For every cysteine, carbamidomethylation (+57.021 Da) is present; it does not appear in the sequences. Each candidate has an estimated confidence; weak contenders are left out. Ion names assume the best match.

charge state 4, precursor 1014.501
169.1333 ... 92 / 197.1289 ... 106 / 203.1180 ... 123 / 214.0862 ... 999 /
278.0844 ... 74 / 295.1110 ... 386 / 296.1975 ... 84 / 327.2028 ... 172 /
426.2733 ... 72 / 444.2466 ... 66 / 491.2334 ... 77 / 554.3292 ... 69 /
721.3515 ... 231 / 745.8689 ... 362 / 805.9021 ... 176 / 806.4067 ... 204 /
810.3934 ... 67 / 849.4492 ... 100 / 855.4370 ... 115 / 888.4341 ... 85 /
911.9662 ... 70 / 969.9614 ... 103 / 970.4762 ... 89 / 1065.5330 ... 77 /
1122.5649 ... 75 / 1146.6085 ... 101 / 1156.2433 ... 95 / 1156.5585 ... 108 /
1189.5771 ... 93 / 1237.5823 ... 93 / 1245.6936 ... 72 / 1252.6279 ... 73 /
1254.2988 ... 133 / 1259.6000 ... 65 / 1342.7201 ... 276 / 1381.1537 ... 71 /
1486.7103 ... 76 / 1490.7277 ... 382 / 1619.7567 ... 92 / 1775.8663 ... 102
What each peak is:
295.1110,b2
296.1975,internal-PVV
327.2028,internal-QVV
491.2334,b4
721.3515,y6
745.8689,y13^2+
810.3934,y14^2+
849.4492,y7
888.4341,y16^2+
969.9614,y17^2+
1237.5823,y10
1254.2988,y35^3+
1490.7277,y13
1619.7567,y14
1775.8663,y16
Possible identities:
1. FM(+15.99)PVVGPFGAGHQVVSYDVLYGVEPGVCEVKPGQEYK	high
Share of listed intensity explained: 42%
Bond coverage: 9 of 36
From protein: Bacteriocin (aq_1760, O67639)
Protein positions: 36-72
Taxon: Aquifex aeolicus
Neutral mass: 4053.975 Da
Stretches of unproven order: F1-M2, P3-V4, V5-L20, G22-V23, P25-V27, C28-V30, P32-K37

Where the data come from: The sample under study is from Aquifex aeolicus. Digestion enzyme: trypsin. Note that the data were acquired on Q Exactive with HCD fragmentation.